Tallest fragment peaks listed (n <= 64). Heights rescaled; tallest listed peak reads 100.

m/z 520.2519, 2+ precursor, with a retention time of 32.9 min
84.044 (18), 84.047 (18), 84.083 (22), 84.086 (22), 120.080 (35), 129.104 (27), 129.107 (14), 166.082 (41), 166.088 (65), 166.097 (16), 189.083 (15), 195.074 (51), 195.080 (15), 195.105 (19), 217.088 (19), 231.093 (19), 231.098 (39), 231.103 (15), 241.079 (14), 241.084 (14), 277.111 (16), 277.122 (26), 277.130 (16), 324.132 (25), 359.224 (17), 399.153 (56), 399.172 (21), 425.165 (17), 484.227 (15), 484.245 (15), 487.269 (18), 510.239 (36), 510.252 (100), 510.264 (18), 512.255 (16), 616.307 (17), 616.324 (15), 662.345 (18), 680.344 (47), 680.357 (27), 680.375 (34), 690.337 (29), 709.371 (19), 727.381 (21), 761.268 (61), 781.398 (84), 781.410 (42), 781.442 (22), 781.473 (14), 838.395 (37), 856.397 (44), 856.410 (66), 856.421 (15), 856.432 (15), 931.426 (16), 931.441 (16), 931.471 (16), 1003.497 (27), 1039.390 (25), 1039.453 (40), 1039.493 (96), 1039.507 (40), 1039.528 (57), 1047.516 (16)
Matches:
1) EETGIKSEF, firm, 99%
Modified residues: none
Chemical formula: C45H70N10O18
Matched intensity: 32%
Bond coverage: 4 of 8
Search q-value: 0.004
Taxon: Homo sapiens
Residues whose order the peaks leave open: G4-I5, K6-E8
Marked peaks: imm. E-H2O 84.044 | imm. F 120.080 | y1 166.088 | a2 231.098 | b2-H2O 241.084 | y2-H2O 277.122 | b4-H2O 399.153 | y4 510.252 | y6-H2O 662.345 | y6 680.357 | y7 781.410 | b8-H2O 856.410 | prec 1039.493

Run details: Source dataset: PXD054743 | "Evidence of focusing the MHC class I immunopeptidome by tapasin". Organism of origin: Homo sapiens. Conditions of this sample: strain: LCL 721.220; material: B-lymphoblast cell line; genotype: HLA-B*44:05 with tapasin; extract: MHC class I immunoaffinity purified peptides, acid eluted; fraction: 2. Undigested sample; no protease applied. The instrument was TripleTOF 5600.